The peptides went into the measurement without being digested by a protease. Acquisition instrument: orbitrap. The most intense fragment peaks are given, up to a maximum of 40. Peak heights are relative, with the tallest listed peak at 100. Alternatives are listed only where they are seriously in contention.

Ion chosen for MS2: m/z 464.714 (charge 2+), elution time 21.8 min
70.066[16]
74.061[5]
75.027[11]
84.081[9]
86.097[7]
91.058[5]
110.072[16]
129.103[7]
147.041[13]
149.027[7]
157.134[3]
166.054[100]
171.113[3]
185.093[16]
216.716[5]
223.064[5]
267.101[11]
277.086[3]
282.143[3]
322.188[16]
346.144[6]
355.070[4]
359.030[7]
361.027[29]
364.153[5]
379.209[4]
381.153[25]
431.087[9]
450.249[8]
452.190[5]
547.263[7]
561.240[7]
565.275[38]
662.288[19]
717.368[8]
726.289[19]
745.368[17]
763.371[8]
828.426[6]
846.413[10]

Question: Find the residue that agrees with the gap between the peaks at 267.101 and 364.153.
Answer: The peaks are 97.052 apart, matching proline (P) with residue mass 97.053.

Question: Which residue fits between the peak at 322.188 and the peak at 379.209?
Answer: The interval measures 57.021 and matches glycine (G), residue mass 57.021.

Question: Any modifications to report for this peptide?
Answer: Yes, as follows: oxidation on M9.

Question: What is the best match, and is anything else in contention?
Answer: LAHGADPTM[+15.9949]
Posterior probability: 99%
Lower-ranked matches: none in contention

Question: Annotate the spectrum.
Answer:
Imm-P 70.066
Imm-T 74.061
Imm-L/I 86.097
Imm-H 110.072
a2 157.134
y1 166.054
y2 267.101
b3 322.188
y3-H2O 346.144
y3 364.153
b4 379.209
int. HGAD 381.153
b5 450.249
b6-H2O 547.263
b6 565.275
y7-H2O 726.289
b8-H2O 745.368
b8 763.371

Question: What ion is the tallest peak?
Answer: That's y1 at m/z 166.054, in other words the last residue (M), charge 1+.

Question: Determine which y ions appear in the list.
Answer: y1, y2 and y3.

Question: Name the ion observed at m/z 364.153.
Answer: m/z 364.153, ion y3, the last 3 residues (PTM), charge 1+.

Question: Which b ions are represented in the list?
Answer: b3, b4, b5, b6 and b8.